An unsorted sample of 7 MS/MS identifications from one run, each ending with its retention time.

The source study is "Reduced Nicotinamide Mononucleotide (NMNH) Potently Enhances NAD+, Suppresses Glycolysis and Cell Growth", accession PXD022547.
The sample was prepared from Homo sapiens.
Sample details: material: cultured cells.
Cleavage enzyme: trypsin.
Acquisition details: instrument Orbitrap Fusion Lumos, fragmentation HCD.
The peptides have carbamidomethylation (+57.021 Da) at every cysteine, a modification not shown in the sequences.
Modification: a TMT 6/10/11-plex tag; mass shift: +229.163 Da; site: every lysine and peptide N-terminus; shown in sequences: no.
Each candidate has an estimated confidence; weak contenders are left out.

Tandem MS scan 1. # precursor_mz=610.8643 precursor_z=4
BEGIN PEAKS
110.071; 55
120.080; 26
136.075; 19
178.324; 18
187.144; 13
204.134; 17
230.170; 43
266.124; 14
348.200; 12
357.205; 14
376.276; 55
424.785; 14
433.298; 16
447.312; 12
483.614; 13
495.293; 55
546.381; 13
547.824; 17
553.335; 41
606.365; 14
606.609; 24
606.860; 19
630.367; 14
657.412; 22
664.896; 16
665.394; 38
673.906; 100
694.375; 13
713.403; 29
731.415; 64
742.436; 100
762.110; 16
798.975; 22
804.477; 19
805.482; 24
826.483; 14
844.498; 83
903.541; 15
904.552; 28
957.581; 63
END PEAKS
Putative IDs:
- GELTTLIHQLQEKDK 0.99
Peak labels: y(7)²⁺ (673.906), y(8)²⁺ (742.436), b(6) (844.498), b(5) (731.415), b(7) (957.581), y(8)³⁺ (495.293), Imm-H (110.071), y(1) (376.276), cleaved tag (230.170), y(5)²⁺ (553.335), y(7)-NH3²⁺ (665.394), b(5)-H2O (713.403), precursor-NH3⁴⁺ (606.609), y(9)²⁺ (798.975), precursor-NH3⁴⁺+i (606.860), b(8)²⁺ (547.824), y(7)-H2O²⁺ (664.896), b(4) (630.367), y(3)²⁺ (424.785), b(6)-H2O (826.483), int. HQ (266.124), precursor-H2O⁴⁺ (606.365)
RT (min): 70.5

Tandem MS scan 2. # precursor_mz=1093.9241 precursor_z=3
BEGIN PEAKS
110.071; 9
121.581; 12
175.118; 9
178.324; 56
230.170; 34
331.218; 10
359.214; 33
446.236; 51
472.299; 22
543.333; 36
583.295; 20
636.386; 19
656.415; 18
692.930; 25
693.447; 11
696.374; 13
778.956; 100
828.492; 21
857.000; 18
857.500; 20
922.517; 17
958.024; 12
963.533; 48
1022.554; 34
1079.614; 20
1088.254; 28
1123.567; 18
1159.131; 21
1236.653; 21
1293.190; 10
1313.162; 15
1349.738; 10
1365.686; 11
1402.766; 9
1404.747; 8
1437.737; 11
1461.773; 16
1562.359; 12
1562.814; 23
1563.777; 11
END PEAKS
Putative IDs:
- ELALGSNKLGDVGMAELCPGLLHPSSR 0.99
Peak labels: b(11)²⁺ (778.956), y(4) (446.236), y(9) (963.533), b(3) (543.333), cleaved tag (230.170), b(16)²⁺ (1022.554), b(1) (359.214), precursor-NH3³⁺ (1088.254), b(9)²⁺ (692.930), b(2) (472.299), b(18)²⁺ (1159.131), b(12)²⁺ (828.492), y(11) (1236.653), b(13)²⁺+i (857.500), y(5) (583.295), b(8)²⁺ (636.386), b(4) (656.415), y(10) (1123.567), b(13)²⁺ (857.000), b(14)²⁺ (922.517), y(6) (696.374), b(15)²⁺ (958.024), y(12) (1365.686), a(1) (331.218), y(1) (175.118), Imm-H (110.071), y(25)²⁺ (1404.747)
RT (min): 77.2

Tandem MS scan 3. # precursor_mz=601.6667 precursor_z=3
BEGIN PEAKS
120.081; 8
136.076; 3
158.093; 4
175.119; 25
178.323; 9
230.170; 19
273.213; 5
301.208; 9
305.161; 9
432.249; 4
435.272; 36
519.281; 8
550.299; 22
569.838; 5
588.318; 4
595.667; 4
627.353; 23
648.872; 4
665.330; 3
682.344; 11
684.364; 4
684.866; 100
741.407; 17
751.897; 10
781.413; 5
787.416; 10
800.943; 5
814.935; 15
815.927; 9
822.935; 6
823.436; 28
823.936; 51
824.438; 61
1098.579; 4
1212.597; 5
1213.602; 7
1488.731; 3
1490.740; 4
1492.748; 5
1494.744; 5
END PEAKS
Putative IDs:
- AMSYVKDDIFR 0.99
Peak labels: b(8)²⁺ (684.866), y(3) (435.272), y(1) (175.119), b(7)²⁺ (627.353), y(4) (550.299), cleaved tag (230.170), b(9)²⁺ (741.407), b(10)²⁺ (814.935), b(4) (682.344), y(10)²⁺ (751.897), y(2)-NH3 (305.161), b(1) (301.208), Imm-F (120.081), b(3) (519.281), b(6)²⁺ (569.838), a(1) (273.213), b(5) (781.413), b(2) (432.249), y(1)-NH3 (158.093), precursor-H2O³⁺ (595.667), int. KDD (588.318), y(5) (665.330), Imm-Y (136.076)
RT (min): 59.9

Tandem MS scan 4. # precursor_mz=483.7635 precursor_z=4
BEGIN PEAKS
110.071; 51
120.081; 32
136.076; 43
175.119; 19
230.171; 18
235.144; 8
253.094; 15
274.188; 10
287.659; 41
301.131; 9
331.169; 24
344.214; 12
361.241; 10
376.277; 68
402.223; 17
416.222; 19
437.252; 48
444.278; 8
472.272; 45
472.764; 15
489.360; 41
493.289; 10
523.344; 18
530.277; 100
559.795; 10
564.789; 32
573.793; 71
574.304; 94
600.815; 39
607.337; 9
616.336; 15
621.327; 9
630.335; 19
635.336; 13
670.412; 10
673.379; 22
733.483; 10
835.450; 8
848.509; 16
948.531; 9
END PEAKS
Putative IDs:
- RCDGLIDSLVHYVR 0.99
Peak labels: b(7)²⁺ (530.277), b(8)²⁺ (573.793), Imm-H (110.071), y(3) (437.252), Imm-Y (136.076), y(4)²⁺ (287.659), b(8)-H2O²⁺ (564.789), b(3)²⁺ (331.169), y(5) (673.379), y(1) (175.119), b(9)²⁺ (630.335), b(5)²⁺ (416.222), cleaved tag (230.171), b(6)²⁺ (472.764), y(2) (274.188), int. HY (301.131), b(9)-H2O²⁺ (621.327)
RT (min): 61.6

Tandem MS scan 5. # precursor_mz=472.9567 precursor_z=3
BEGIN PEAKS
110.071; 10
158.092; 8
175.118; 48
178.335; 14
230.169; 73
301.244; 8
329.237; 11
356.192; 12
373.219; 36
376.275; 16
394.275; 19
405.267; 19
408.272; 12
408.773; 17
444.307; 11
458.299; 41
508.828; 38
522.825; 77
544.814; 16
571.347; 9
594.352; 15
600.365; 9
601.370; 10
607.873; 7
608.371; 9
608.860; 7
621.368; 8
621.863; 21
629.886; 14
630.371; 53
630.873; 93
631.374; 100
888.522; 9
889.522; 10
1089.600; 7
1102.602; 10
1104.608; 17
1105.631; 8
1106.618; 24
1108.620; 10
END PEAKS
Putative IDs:
- VTKQEPTR 0.99
Peak labels: b(5)²⁺ (522.825), cleaved tag (230.169), y(1) (175.118), b(4)²⁺ (458.299), y(3) (373.219), b(3)²⁺ (394.275), y(7)²⁺ (544.814), y(3)-NH3 (356.192), b(1) (329.237), b(6)²⁺ (571.347), y(1)-NH3 (158.092), a(1) (301.244)
RT (min): 23.0

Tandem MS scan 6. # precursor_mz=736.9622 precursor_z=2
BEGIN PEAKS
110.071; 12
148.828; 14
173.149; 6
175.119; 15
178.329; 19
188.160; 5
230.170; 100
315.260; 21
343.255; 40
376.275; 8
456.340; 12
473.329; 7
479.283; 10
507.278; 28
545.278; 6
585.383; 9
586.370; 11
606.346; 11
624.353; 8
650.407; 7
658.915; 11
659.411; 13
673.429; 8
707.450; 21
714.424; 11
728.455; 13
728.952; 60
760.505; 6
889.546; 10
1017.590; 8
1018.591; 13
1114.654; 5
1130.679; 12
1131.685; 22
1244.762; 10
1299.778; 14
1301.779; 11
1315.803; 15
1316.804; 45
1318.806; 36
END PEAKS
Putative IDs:
- LIEELKNR 0.98
Peak labels: cleaved tag (230.170), b(1) (343.255), a(1) (315.260), y(1) (175.119), precursor-NH3²⁺ (728.455), y(7) (1130.679), b(2) (456.340), b(4) (714.424), b(3) (585.383), y(6) (1017.590)
RT (min): 47.7

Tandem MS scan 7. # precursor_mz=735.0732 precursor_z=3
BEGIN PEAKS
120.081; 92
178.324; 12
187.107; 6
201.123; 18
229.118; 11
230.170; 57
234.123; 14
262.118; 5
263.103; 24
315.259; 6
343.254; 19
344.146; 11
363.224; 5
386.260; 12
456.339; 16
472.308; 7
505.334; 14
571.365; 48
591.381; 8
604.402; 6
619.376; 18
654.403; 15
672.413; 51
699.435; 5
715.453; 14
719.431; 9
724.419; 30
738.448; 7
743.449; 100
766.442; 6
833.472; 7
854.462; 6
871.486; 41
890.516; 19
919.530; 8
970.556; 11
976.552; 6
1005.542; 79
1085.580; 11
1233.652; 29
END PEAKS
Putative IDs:
- LLDTAFDLDVFKNFS 0.99
Peak labels: b(5) (743.449), Imm-F (120.081), b(7) (1005.542), cleaved tag (230.170), b(4) (672.413), b(3) (571.365), y(5) (871.486), y(4) (724.419), b(9) (1233.652), int. FD (263.103), b(1) (343.254), b(6) (890.516), int. FKN (619.376), int. LD-CO (201.123), b(2) (456.339), b(4)-H2O (654.403), int. FK (505.334), a(5) (715.453), int. NF-CO (234.123), y(7) (1085.580), y(6) (970.556), int. LD (229.118), int. DLD (344.146), int. DVFK (719.431), int. KN (472.308), y(5)-NH3 (854.462), a(1) (315.259), int. FKNF (766.442), int. VFK (604.402), int. NF (262.118)
RT (min): 106.8